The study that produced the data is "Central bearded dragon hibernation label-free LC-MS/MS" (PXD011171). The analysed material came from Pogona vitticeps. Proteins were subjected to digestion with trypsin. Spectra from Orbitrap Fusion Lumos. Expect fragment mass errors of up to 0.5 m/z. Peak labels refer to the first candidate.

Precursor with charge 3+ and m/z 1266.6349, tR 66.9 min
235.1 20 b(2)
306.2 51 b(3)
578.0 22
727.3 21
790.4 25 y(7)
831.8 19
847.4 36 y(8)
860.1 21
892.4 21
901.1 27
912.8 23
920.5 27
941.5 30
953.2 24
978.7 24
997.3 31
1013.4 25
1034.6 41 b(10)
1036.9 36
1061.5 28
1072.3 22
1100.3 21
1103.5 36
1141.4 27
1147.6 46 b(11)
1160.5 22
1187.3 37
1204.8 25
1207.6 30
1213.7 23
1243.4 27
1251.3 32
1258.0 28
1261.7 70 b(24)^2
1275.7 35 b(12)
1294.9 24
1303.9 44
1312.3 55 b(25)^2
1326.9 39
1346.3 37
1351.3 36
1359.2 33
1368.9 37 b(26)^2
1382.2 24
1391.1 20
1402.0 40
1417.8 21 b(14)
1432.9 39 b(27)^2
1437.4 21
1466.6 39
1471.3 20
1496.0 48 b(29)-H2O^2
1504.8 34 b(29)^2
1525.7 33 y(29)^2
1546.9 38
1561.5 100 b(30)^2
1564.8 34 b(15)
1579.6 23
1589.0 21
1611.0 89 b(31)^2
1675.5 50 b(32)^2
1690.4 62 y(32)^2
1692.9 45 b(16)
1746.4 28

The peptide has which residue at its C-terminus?
Leucine or isoleucine, L/I.

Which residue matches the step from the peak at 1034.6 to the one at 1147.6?
Gap: 113.0 | Match: leucine or isoleucine (L/I) | Residue mass: 113.1

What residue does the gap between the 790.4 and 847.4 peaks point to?
They sit 57.0 apart, and that matches glycine (G) (residue mass 57.0).

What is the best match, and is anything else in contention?
- YAALSDQGLDIKAAFQPEANPAHLTLQSGLVESDDL, probability 99%

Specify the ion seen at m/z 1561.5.
The peak at m/z 1561.5 is assigned to b(30)^2, which represents the first 30 residues (YAALSDQGLDIKAAFQPEANPAHLTLQSGL), charge 2+.